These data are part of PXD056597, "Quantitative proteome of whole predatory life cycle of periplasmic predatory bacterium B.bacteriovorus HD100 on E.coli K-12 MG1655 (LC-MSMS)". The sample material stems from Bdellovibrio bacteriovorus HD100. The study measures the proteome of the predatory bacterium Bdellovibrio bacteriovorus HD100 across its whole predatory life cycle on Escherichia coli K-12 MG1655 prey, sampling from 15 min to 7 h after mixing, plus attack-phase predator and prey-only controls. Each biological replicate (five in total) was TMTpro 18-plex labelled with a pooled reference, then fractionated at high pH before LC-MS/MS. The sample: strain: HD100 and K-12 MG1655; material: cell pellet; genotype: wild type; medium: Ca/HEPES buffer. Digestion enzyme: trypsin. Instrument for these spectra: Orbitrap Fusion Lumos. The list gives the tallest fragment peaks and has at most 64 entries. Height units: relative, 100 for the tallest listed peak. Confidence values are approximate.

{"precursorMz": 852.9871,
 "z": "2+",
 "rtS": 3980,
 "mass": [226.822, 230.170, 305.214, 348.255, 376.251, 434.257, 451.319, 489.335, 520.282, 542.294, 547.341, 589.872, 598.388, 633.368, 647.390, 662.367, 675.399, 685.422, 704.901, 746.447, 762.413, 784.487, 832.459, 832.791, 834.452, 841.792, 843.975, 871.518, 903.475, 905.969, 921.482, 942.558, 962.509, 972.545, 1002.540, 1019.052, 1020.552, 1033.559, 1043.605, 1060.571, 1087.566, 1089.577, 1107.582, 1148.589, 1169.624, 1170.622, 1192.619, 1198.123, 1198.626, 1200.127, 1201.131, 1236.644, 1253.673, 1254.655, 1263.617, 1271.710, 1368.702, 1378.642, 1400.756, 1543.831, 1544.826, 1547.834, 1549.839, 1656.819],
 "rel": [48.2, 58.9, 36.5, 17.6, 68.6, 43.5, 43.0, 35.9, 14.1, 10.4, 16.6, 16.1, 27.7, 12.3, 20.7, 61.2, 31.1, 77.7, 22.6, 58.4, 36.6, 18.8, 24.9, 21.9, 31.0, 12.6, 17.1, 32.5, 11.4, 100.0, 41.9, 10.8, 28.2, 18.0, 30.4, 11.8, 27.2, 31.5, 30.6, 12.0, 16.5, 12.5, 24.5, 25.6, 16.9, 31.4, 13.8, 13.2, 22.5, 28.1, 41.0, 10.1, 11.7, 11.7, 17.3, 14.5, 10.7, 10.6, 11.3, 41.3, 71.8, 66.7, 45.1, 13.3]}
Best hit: (tmtpro)-ELDTASVSFK(tmtpro) [very high, 99%]
Calculated mass: 1703.9591 Da
Mass error: +0.3 ppm
Intensity explained: 34%
Cleavages seen: 9 of 9
Source protein: Oxidoreductase family protein (Bd1496, Q6MMX6)
Fragment matches: tag ion (305.214); b1 (434.257); y1 (451.319); b2 (547.341); y2 (598.388); b3 (662.367); y3 (685.422); y4 (784.487); b5 (834.452); precursor-H2O(2+) (843.975); y5 (871.518); b6-H2O (903.475); b6 (921.482); y6 (942.558); b7-H2O (1002.540); b7 (1020.552); y7 (1043.605); b8-H2O (1089.577); b8 (1107.582); b9-H2O (1236.644); b9 (1254.655); y9 (1271.710)